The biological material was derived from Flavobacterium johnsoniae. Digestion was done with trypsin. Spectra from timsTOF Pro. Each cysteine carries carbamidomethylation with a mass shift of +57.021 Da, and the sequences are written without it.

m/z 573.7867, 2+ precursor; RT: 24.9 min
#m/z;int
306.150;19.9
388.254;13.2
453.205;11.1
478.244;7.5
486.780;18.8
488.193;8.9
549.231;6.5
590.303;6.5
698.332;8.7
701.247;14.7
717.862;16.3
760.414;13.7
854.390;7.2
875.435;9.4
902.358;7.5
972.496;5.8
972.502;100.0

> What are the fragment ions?
- y3 +IQK, 388.25
- y5 +SD, 590.30
- y7 +GL, 760.41
- y8 +D, 875.44
- y9 +P, 972.50
- y9-17^2+, 478.24
- b9-18, 854.39

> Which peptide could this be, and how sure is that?
SSPDGLSDIQK - 99%